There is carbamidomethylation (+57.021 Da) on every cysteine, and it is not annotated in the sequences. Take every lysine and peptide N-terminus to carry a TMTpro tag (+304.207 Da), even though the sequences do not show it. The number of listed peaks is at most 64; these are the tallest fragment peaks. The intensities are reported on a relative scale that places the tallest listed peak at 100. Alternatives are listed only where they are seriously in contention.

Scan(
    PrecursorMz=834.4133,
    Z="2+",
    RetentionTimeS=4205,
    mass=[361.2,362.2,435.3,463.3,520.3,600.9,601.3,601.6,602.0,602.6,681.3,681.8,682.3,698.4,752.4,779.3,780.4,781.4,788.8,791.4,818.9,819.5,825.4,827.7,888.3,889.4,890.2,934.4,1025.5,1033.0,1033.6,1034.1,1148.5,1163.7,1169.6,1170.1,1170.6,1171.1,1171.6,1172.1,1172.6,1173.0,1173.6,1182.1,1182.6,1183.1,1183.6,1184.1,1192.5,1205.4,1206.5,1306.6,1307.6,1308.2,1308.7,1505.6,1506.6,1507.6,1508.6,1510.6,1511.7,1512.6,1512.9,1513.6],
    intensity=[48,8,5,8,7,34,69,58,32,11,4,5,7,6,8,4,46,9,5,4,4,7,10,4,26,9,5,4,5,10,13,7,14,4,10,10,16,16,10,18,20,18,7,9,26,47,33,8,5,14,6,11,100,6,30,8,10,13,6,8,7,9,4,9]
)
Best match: GTGPYPPSMDWR 0.99
Mods: only the fixed ones
Molecular formula: C69[13C]7H111N17[15N]2O21S
Calculated mass: 1666.8098 Da
Precursor mass error: +1.3 ppm
Explained intensity: 34%
Bonds covered: 7 of 11
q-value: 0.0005
Neutral mass: 1666.812 Da
Order not fixed by the main ion series: P4-Y5, P7-M9, W11-R12
Peak assignments: 361.2: y2, 362.2: b1, 435.3: a2, 463.3: b2, 520.3: b3, 752.4: a5, 780.4: b5, 781.4: b5 iso1, 791.4: y6, 825.4: precursor-H2O^2+, 888.3: y7, 889.4: y7 iso1, 1148.5: y9, 1192.5: b9, 1205.4: y10, 1206.5: y10 iso1, 1306.6: y11, 1307.6: b10

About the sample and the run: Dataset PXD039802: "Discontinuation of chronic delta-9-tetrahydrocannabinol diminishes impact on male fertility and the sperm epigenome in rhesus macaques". Material from Macaca mulatta was analysed. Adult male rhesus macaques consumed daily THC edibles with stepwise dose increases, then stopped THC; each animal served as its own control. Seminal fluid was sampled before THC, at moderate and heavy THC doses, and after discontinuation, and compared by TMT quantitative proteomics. Experimental condition: run type: fraction series; material: seminal fluid; mixed conditions: pre-THC, moderate THC, heavy THC and post-discontinuation samples plus pooled reference. The proteins had been digested by trypsin. Run on Orbitrap Fusion. MS2 resolution: low (0.5 m/z tolerance).